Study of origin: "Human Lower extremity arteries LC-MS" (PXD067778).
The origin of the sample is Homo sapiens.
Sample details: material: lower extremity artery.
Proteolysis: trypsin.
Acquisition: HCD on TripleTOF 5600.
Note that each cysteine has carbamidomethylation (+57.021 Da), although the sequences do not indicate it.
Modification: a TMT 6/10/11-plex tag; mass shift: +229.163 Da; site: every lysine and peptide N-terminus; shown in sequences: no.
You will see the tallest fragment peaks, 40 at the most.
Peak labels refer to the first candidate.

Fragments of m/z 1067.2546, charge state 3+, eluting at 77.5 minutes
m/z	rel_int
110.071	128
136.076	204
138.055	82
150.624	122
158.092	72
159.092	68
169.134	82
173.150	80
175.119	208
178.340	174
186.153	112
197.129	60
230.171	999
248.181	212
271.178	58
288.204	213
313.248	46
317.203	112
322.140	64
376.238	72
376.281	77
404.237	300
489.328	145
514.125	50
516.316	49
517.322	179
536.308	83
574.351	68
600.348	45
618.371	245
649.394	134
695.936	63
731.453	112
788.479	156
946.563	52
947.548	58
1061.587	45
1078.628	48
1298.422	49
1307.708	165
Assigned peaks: 175.119 (y1) | 288.204 (y2) | 516.316 (y4) | 1307.708 (y13) | 317.203 (b1) | 404.237 (b2) | 517.322 (b3) | 618.371 (b4) | 731.453 (b5) | 788.479 (b6) | 1061.587 (b8) | 158.092 (y1-NH3) | 271.178 (y2-NH3) | 376.238 (a2) | 489.328 (a3) | 169.134 (PV-CO internal) | 197.129 (PV internal) | 322.140 (TGY internal) | 136.076 (immonium Y) | 159.092 (immonium W) | 230.171 (intact tag)
Rank 1: SSITLGWSKPVYDGGSAVTGYVVEIR
Estimated confidence: fairly confident
Other contenders: none in contention
Mass error: +2.8 ppm | Explained intensity: 68% | Bond coverage: 11 of 25 | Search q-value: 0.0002 | Protein match: Titin (TTN, Q8WZ42)